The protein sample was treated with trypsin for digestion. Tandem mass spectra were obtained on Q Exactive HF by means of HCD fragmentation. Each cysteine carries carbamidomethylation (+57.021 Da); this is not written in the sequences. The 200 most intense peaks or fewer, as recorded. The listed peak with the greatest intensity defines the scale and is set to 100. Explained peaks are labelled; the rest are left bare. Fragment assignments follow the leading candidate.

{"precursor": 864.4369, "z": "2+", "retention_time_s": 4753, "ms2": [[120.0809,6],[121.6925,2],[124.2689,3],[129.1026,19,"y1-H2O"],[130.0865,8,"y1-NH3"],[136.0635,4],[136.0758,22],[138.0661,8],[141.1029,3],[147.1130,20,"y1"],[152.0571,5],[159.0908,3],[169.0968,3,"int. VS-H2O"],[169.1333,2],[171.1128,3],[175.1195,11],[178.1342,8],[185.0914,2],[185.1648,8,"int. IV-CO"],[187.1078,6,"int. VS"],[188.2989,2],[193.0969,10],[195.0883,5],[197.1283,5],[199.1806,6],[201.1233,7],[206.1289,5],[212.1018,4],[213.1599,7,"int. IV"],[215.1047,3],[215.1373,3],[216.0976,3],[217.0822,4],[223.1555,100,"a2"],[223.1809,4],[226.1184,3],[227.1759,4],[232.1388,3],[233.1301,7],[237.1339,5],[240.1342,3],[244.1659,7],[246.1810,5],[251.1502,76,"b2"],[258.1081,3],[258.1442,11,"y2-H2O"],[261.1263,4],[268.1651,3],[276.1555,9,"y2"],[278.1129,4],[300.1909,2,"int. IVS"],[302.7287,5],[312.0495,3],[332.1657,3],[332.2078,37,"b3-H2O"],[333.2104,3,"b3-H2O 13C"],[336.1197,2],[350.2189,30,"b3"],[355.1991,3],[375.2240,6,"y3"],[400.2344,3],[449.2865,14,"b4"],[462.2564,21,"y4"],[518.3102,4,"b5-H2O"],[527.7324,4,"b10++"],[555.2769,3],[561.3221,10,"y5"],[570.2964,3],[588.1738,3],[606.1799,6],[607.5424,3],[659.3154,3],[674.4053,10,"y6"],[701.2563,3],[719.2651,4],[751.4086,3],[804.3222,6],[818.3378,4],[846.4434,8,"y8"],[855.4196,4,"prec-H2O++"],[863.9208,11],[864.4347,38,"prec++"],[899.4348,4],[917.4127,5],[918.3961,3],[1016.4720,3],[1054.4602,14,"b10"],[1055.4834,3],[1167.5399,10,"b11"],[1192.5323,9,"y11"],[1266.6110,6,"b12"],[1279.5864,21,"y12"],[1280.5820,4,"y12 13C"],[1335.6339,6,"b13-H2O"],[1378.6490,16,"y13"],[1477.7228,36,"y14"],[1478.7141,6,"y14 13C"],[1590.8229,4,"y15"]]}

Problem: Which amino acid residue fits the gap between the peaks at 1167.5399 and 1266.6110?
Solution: Measured gap 99.0711 versus residue mass 99.0684: a match to valine (V).

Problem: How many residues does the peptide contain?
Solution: 16 residues.

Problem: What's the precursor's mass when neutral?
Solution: 1726.859 Da, where the mass equals 2 times (m/z − 1.00728).

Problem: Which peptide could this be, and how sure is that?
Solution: HIVVSGCEGDIVSVEK (0.99)

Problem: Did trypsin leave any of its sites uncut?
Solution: Missed cleavages: none.

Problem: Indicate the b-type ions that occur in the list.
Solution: b2, b3, b4, b10, b11 and b12.

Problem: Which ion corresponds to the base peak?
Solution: The m/z 223.1555 peak is a2, meaning the first 2 residues (HI), charge 1+, minus CO.